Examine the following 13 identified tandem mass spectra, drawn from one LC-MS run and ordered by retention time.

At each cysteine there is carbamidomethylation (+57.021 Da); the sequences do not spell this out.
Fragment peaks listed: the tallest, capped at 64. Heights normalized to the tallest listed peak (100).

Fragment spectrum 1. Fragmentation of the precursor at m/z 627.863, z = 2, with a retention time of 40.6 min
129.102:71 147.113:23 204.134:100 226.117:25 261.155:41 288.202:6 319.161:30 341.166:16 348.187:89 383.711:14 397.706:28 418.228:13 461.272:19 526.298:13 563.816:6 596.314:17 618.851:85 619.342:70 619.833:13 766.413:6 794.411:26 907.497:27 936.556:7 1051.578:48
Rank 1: VGRAPDKLVDGK (90%)
Matched intensity: 60%
Backbone bonds with an ion: 5 of 11
Interpreted peaks:
129.102 71 a2
147.113 23 y1
204.134 100 y2
226.117 25 n/a
261.155 41 n/a
288.202 6 n/a
319.161 30 y3
341.166 16 n/a
348.187 89 n/a
383.711 14 n/a
397.706 28 n/a
418.228 13 y4
461.272 19 n/a
526.298 13 b10^2
563.816 6 n/a
596.314 17 b6
618.851 85 precursor-H2O^2
619.342 70 precursor-NH3^2
619.833 13 n/a
766.413 6 n/a
794.411 26 n/a
907.497 27 n/a
936.556 7 b9
1051.578 48 b10
Likely interfering peptide: RMGHAGAIISGGK (2+), giving 261.155 y3; 348.187 y4; 461.272 y5; 794.411 b8; 907.497 b9

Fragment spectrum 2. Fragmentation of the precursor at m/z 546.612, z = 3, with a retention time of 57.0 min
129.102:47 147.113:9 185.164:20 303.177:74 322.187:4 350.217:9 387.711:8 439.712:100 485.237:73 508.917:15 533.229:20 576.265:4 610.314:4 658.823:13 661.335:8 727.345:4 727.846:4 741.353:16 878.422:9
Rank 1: LAHELNGELKDDQR (90%)
Matched intensity: 50%
Backbone bonds with an ion: 7 of 13
From protein: Cell division protein ZipA (zipA, Q88F24)
Location: 257-270
Interpreted peaks:
129.102 47 n/a
147.113 9 n/a
185.164 20 n/a
303.177 74 y2
322.187 4 b3
350.217 9 n/a
387.711 8 y6^2
439.712 100 n/a
485.237 73 y12^3
508.917 15 y13^3
533.229 20 y4
576.265 4 n/a
610.314 4 n/a
658.823 13 y11^2
661.335 8 y5
727.345 4 y12^2
727.846 4 y12^2 iso1
741.353 16 n/a
878.422 9 n/a
Likely interfering peptide: LVHMTQYAK (2+), giving 147.113 y1; 350.217 b3; 610.314 y5; 741.353 y6; 878.422 y7

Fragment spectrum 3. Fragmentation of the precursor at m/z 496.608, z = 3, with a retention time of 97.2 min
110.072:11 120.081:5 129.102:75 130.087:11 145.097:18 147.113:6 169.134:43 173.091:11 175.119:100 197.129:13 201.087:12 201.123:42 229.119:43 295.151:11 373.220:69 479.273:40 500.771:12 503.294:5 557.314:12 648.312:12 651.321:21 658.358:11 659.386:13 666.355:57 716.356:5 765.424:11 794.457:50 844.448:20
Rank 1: ATTTLGVKLDDPTR (99%)
Matched intensity: 35%
Backbone bonds with an ion: 7 of 13
From protein: Bifunctional protein PutA (putA, Q88D80)
Location: 2-15
Interpreted peaks:
110.072 11 n/a
120.081 5 n/a
129.102 75 n/a
130.087 11 n/a
145.097 18 a2
147.113 6 n/a
169.134 43 n/a
173.091 11 b2
175.119 100 y1
197.129 13 n/a
201.087 12 n/a
201.123 42 n/a
229.119 43 n/a
295.151 11 n/a
373.220 69 y3
479.273 40 n/a
500.771 12 y9^2
503.294 5 n/a
557.314 12 y10^2
648.312 12 n/a
651.321 21 n/a
658.358 11 y12^2
659.386 13 n/a
666.355 57 n/a
716.356 5 y6
765.424 11 n/a
794.457 50 n/a
844.448 20 y7

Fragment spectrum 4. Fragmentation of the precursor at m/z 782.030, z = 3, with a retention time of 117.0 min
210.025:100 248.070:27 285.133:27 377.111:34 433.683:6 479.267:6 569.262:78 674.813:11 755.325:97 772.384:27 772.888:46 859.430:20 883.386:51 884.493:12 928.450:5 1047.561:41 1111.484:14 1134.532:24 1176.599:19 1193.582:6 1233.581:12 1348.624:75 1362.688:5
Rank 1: SCELPRYEVVDIQGEPHCR (90%)
Matched intensity: 61%
Backbone bonds with an ion: 8 of 18
From protein: Ribonuclease 3 (rnc, Q88MY5)
Location: 167-185
Interpreted peaks:
210.025 100 n/a
248.070 27 b2
285.133 27 y4^2
377.111 34 b3
433.683 6 y7-NH3^2
479.267 6 n/a
569.262 78 y4
674.813 11 b11^2
755.325 97 y6
772.384 27 n/a
772.888 46 n/a
859.430 20 n/a
883.386 51 y7
884.493 12 n/a
928.450 5 n/a
1047.561 41 n/a
1111.484 14 y9
1134.532 24 b9
1176.599 19 n/a
1193.582 6 n/a
1233.581 12 b10
1348.624 75 b11
1362.688 5 n/a

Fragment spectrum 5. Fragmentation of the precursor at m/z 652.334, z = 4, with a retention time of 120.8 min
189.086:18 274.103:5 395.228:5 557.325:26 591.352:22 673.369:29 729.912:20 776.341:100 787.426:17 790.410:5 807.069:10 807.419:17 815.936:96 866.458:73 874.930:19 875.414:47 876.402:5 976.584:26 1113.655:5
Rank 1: STGDKTADVTGDLTMHGVTKPVTFK (90%)
Matched intensity: 93%
Backbone bonds with an ion: 11 of 24
From protein: UPF0312 protein PP_4981 (PP_4981, Q88D47)
Location: 115-139
Interpreted peaks:
189.086 18 b2
274.103 5 internal TGD
395.228 5 y3
557.325 26 y10^2
591.352 22 y5
673.369 29 y12^2
729.912 20 y13^2
776.341 100 b8
787.426 17 y14^2
790.410 5 n/a
807.069 10 n/a
807.419 17 y15-NH3^2
815.936 96 y15^2
866.458 73 y16^2
874.930 19 n/a
875.414 47 b9
876.402 5 n/a
976.584 26 y9
1113.655 5 y10

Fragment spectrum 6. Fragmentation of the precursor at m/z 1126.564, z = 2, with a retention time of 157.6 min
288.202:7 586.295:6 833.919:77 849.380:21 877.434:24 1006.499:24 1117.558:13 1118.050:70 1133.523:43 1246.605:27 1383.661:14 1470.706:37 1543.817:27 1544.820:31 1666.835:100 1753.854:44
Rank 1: LGAAWSPVSHLNAVCNSAELR (90%)
Matched intensity: 90%
Backbone bonds with an ion: 8 of 20
From protein: oligopeptidase A (prlC, Q88RN3)
Location: 66-86
Interpreted peaks:
288.202 7 y2
586.295 6 b6
833.919 77 y15^2
849.380 21 y7
877.434 24 y16^2
1006.499 24 b10
1117.558 13 precursor-H2O^2
1118.050 70 precursor-NH3^2
1133.523 43 y10
1246.605 27 y11
1383.661 14 y12
1470.706 37 y13
1543.817 27 n/a
1544.820 31 n/a
1666.835 100 y15
1753.854 44 y16

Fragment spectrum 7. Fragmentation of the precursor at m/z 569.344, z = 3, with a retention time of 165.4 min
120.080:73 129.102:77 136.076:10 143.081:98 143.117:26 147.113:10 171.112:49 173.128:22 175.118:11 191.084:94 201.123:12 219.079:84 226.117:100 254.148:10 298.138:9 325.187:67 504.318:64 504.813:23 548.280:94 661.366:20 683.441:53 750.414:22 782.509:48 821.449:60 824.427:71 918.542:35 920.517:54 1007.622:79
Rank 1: VATVSLQPQVIPLNVK (90%)
Matched intensity: 35%
Backbone bonds with an ion: 5 of 15
From protein: endopeptidase La (PP_0680, Q88Q18)
Location: 402-417
Interpreted peaks:
120.080 73 n/a
129.102 77 y1-H2O
136.076 10 n/a
143.081 98 n/a
143.117 26 a2
147.113 10 y1
171.112 49 b2
173.128 22 n/a
175.118 11 n/a
191.084 94 n/a
201.123 12 n/a
219.079 84 n/a
226.117 100 n/a
254.148 10 b3-H2O
298.138 9 n/a
325.187 67 internal PQV
504.318 64 y9^2
504.813 23 n/a
548.280 94 n/a
661.366 20 n/a
683.441 53 y6
750.414 22 n/a
782.509 48 y7
821.449 60 n/a
824.427 71 n/a
918.542 35 n/a
920.517 54 n/a
1007.622 79 y9

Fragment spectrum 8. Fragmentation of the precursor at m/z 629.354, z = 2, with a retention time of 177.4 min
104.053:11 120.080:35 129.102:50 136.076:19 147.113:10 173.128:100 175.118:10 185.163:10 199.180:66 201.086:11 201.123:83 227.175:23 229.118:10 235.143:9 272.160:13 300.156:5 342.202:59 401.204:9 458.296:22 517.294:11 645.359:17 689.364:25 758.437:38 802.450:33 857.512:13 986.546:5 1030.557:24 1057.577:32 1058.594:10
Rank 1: SLAEVLQGELAK (99%)
Matched intensity: 61%
Backbone bonds with an ion: 7 of 11
From protein: Nickel ABC transporter periplasmic binding protein (nikA, Q88HL4)
Location: 376-387
Interpreted peaks:
104.053 11 n/a
120.080 35 n/a
129.102 50 y1-H2O
136.076 19 n/a
147.113 10 y1
173.128 100 a2
175.118 10 n/a
185.163 10 n/a
199.180 66 n/a
201.086 11 internal AE
201.123 83 b2
227.175 23 n/a
229.118 10 internal EV
235.143 9 n/a
272.160 13 b3
300.156 5 internal AEV
342.202 59 internal EVL
401.204 9 b4
458.296 22 n/a
517.294 11 y5
645.359 17 y6
689.364 25 n/a
758.437 38 y7
802.450 33 n/a
857.512 13 y8
986.546 5 y9
1030.557 24 n/a
1057.577 32 y10
1058.594 10 n/a

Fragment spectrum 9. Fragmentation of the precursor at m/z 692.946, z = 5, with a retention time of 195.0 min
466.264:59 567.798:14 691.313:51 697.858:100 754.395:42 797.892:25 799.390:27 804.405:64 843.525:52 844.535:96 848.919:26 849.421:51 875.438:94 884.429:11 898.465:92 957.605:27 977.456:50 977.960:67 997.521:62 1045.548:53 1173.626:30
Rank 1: SSVWELKTDSHPTIDAADLPYHVVAFDYGVK (90%)
Matched intensity: 64%
Backbone bonds with an ion: 9 of 30
From protein: Carbamoyl phosphate synthase small chain (carA, Q88DU5)
Location: 172-202
Interpreted peaks:
466.264 59 y4
567.798 14 y10^2
691.313 51 n/a
697.858 100 y12^2
754.395 42 y13^2
797.892 25 n/a
799.390 27 y7
804.405 64 n/a
843.525 52 n/a
844.535 96 n/a
848.919 26 b15^2
849.421 51 b15^2 iso1
875.438 94 b16-H2O^2
884.429 11 b16^2
898.465 92 y8
957.605 27 n/a
977.456 50 b18^2
977.960 67 b18^2 iso1
997.521 62 y9
1045.548 53 n/a
1173.626 30 n/a

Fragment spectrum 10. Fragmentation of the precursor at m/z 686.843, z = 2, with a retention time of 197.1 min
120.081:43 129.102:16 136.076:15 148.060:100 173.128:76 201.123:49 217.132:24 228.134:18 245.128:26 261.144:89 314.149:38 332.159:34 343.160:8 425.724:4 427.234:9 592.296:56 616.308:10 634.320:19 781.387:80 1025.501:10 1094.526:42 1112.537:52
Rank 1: INDKYFPFSIE (99%)
Matched intensity: 96%
Backbone bonds with an ion: 7 of 10
From protein: L-arginine ABC transporter-periplasmic binding subunit (artJ, Q88R52)
Location: 240-250
Interpreted peaks:
120.081 43 F immonium
129.102 16 n/a
136.076 15 Y immonium
148.060 100 y1
173.128 76 internal SI-CO
201.123 49 internal SI
217.132 24 internal FP-CO
228.134 18 b2
245.128 26 internal FP
261.144 89 y2
314.149 38 internal PFS-H2O
332.159 34 internal PFS
343.160 8 b3
425.724 4 n/a
427.234 9 n/a
592.296 56 y5
616.308 10 b5-H2O
634.320 19 b5
781.387 80 b6
1025.501 10 b8
1094.526 42 b9-H2O
1112.537 52 b9

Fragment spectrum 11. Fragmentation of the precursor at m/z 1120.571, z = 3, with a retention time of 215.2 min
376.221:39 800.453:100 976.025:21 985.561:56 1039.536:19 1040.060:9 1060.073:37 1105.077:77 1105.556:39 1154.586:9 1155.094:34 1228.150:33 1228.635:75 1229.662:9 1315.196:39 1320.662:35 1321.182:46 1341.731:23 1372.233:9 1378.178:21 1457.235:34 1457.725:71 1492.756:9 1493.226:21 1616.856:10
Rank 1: VLYASADGQFVMQGYLFQIQDGKPVNLTEK (90%)
Matched intensity: 70%
Backbone bonds with an ion: 13 of 29
From protein: Thiol:disulfide interchange protein (dsbC, Q88MU9)
Location: 81-110
Interpreted peaks:
376.221 39 b3
800.453 100 y7
976.025 21 n/a
985.561 56 y9
1039.536 19 y18^2
1040.060 9 n/a
1060.073 37 n/a
1105.077 77 y19^2
1105.556 39 n/a
1154.586 9 y20^2
1155.094 34 n/a
1228.150 33 y21^2
1228.635 75 y11
1229.662 9 n/a
1315.196 39 n/a
1320.662 35 y23^2
1321.182 46 n/a
1341.731 23 y12
1372.233 9 n/a
1378.178 21 y24^2
1457.235 34 y26^2
1457.725 71 y26^2 iso1
1492.756 9 y27^2
1493.226 21 n/a
1616.856 10 y14

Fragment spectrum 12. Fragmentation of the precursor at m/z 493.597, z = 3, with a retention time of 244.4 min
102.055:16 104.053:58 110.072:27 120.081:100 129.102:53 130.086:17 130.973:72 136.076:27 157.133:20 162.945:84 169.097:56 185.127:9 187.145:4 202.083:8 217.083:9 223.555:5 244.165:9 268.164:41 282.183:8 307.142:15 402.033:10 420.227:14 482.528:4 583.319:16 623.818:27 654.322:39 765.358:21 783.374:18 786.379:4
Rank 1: LAPAVMIESFLCK (99%)
Matched intensity: 63%
Backbone bonds with an ion: 7 of 12
From protein: Transcriptional regulator, LysR family (PP_2436, Q88K55)
Location: 122-134
Interpreted peaks:
102.055 16 E immonium
104.053 58 M immonium
110.072 27 n/a
120.081 100 F immonium
129.102 53 y1-H2O
130.086 17 y1-NH3
130.973 72 n/a
136.076 27 n/a
157.133 20 a2
162.945 84 n/a
169.097 56 internal AP
185.127 9 b2
187.145 4 n/a
202.083 8 n/a
217.083 9 n/a
223.555 5 n/a
244.165 9 n/a
268.164 41 internal PAV
282.183 8 b3
307.142 15 y2
402.033 10 n/a
420.227 14 y3
482.528 4 n/a
583.319 16 b6
623.818 27 n/a
654.322 39 y5
765.358 21 y6-H2O
783.374 18 y6
786.379 4 n/a

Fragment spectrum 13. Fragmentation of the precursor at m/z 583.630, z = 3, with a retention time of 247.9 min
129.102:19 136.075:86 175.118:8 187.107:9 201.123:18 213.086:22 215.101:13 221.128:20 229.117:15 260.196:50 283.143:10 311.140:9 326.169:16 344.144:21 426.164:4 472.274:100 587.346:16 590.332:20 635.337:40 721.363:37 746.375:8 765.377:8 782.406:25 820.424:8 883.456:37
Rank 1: VDLDFYLTFYPDLK (90%)
Matched intensity: 81%
Backbone bonds with an ion: 6 of 13
From protein: Glycosyl transferase (PP_1786, Q88LZ0)
Location: 105-118
Interpreted peaks:
129.102 19 y1-H2O
136.075 86 Y immonium
175.118 8 n/a
187.107 9 a2
201.123 18 internal DL-CO
213.086 22 internal PD
215.101 13 b2
221.128 20 n/a
229.117 15 internal DL
260.196 50 y2
283.143 10 internal FY-CO
311.140 9 internal FY
326.169 16 internal PDL
344.144 21 internal DLD
426.164 4 internal DFY
472.274 100 y4
587.346 16 n/a
590.332 20 n/a
635.337 40 y5
721.363 37 n/a
746.375 8 n/a
765.377 8 y6-NH3
782.406 25 y6
820.424 8 n/a
883.456 37 y7

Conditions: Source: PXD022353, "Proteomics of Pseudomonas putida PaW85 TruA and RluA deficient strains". The analysed material came from Pseudomonas putida KT2440. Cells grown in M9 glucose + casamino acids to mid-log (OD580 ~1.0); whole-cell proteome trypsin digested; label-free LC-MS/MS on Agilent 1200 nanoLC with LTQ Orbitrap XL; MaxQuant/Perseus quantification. Experimental condition: strain: PaW85 (KT2440 isogenic); material: whole cells; genotype: wild type; medium: M9 glucose + casamino acids; time: mid-log phase. Protease used: trypsin. What were the spectra measured on? LTQ Orbitrap XL.